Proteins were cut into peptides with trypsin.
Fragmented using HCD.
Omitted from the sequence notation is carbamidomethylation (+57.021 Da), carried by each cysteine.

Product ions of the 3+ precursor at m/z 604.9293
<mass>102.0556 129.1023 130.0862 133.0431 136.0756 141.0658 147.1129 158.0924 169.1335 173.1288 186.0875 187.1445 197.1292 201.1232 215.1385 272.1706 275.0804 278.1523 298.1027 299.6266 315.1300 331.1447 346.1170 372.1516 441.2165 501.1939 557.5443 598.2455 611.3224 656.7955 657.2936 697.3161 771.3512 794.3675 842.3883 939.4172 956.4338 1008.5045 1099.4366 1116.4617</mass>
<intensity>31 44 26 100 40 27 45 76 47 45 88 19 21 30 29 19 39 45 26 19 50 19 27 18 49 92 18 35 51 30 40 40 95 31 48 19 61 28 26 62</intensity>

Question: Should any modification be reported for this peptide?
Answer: No, none to report.

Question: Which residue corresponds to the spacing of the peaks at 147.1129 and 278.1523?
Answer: The separation is 131.0394, consistent with methionine (M) at residue mass 131.0405.

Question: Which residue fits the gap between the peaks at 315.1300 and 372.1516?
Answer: The distance between the peaks is 57.0216, which fits the residue mass of glycine (G), 57.0215.

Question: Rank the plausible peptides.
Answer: {"NAEGEPVCNACGLYMK": "99%"}

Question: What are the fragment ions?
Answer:
- 147.1129: y1
- 278.1523: y2
- 441.2165: y3
- 611.3224: y5
- 771.3512: y6
- 842.3883: y7
- 956.4338: y8
- 1116.4617: y9
- 656.7955: y11^2+
- 186.0875: b2
- 315.1300: b3
- 372.1516: b4
- 501.1939: b5
- 598.2455: b6
- 697.3161: b7
- 129.1023: y1-H2O
- 130.0862: y1-NH3
- 1099.4366: y9-NH3
- 298.1027: b3-NH3
- 158.0924: a2
- 169.1335: int. PV-CO
- 197.1292: int. PV
- 275.0804: int. CN
- 331.1447: int. CGL
- 346.1170: int. CNA
- 102.0556: imm. E
- 133.0431: imm. C(cam)
- 136.0756: imm. Y
- 657.2936: y11^2+ isotope